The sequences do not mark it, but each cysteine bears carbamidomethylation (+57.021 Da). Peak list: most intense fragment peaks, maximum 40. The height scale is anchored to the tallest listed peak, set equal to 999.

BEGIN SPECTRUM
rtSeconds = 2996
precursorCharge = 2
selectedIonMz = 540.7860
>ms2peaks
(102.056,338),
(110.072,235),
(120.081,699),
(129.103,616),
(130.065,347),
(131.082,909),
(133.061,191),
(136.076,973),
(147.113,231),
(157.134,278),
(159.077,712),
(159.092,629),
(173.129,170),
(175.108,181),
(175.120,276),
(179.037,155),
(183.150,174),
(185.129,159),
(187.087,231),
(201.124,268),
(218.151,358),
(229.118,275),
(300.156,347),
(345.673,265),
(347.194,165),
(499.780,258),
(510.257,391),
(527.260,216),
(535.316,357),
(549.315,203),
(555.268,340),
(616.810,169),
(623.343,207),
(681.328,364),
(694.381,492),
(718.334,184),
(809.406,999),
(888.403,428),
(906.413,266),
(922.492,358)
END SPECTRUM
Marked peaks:
- 147.113: y1 +K
- 218.151: y2 +A
- 347.194: y3 +E
- 510.257: y4 +Y
- 623.343: y5 +L
- 694.381: y6 +A
- 809.406: y7 +D
- 922.492: y8 +I
- 159.077: b2 +SA
- 129.103: y1-H2O
- 201.124: y2-NH3
- 131.082: a2
- 157.134: int AI-CO
- 185.129: int AI
- 229.118: int ID
- 300.156: int AID
- 102.056: imm. E
- 136.076: imm. Y
Putative peptide: SAIDALYEAK
Probability correct: 99%
Elemental formula: C48H77N11O17 | Calculated mass: 1079.5499 Da | Error: +7.0 ppm | Intensity explained: 56% | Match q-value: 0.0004 | Precursor neutral mass: 1079.557 Da

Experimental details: Proteolytic enzyme: trypsin. The spectra come from Q Exactive, and fragmentation was by HCD.